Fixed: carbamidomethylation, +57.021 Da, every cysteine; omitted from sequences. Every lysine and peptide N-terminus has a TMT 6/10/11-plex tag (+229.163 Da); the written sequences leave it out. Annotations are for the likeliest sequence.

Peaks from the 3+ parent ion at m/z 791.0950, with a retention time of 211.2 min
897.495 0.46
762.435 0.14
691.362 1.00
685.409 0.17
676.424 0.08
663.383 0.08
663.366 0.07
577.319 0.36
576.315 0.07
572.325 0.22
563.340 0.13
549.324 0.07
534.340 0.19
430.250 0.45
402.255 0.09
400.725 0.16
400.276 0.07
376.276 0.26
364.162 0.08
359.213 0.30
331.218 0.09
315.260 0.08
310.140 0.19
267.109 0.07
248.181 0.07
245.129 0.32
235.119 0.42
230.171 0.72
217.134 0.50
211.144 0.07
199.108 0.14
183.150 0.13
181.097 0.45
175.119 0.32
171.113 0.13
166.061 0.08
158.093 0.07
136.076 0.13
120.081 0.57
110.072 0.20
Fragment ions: y1 +R 175.119 | y4 +VLF 534.340 | y5 +E 663.383 | y6^2 +H 400.725 | y7 +P 897.495 | b1 +E 359.213 | b2 +A 430.250 | b3 +F 577.319 | b4 +N 691.362 | y1-NH3 158.093 | a1 331.218 | a2 402.255 | a3 549.324 | a4 663.366 | internal-PT-CO 171.113 | internal-PT-H2O 181.097 | internal-LP-CO 183.150 | internal-PT 199.108 | internal-LP 211.144 | internal-PF-CO 217.134 | internal-PH 235.119 | internal-PF 245.129 | internal-HE 267.109 | internal-PHE 364.162 | internal-PHEVL 576.315 | Imm-H 110.072 | Imm-F 120.081 | whole tag 230.171
Peptide call: EAFNVPTEPFLPHEVLFR
Probability correct: 0.99
Close rivals: none found
Theoretical neutral mass: 2370.2575 Da
Precursor mass error: +2.4 ppm
Matched intensity: 83%
Bond coverage: 9 of 17
Order not shown by the fragments: V5-L11, V15-F17

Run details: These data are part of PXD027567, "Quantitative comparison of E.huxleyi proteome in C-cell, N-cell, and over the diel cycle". Organism: Emiliania huxleyi. The proteins were cleaved with trypsin. Setup: Q Exactive HF, HCD.